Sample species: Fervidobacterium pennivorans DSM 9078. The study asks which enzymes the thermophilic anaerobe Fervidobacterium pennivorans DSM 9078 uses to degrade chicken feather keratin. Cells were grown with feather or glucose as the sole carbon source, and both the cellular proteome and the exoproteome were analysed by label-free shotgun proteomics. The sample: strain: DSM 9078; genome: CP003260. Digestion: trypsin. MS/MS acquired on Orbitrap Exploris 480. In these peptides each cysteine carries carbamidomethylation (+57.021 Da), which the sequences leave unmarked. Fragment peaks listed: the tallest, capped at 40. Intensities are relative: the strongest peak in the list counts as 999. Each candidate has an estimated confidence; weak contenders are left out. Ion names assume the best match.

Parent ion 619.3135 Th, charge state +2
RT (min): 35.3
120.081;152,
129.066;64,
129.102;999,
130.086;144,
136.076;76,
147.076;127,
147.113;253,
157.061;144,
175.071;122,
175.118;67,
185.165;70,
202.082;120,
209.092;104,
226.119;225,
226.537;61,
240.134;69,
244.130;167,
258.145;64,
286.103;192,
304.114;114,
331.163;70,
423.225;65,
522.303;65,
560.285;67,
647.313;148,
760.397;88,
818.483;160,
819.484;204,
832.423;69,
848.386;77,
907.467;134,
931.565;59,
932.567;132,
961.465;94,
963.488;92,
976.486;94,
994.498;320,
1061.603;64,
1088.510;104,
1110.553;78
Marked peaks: 147.113 is y1 +K | 423.225 is y3 +FE | 560.285 is y4 +H | 647.313 is y5 +S | 760.397 is y6 +I | 907.467 is y7 +F | 994.498 is y8 +S | 244.130 is b2 +DK | 331.163 is b3 +S | 129.102 is y1-H2O | 130.086 is y1-NH3 | 258.145 is y2-H2O | 976.486 is y8-H2O | 226.119 is b2-H2O | 120.081 is imm. F
ID: DKSFISHFEK - very high, 99%
Modifications: none | Chemical formula: C57H84N14O17 | Intensity explained: 54% | Source protein: Transporter gate domain protein (Ferpe_0602, H9UB39) | Residues: 115-124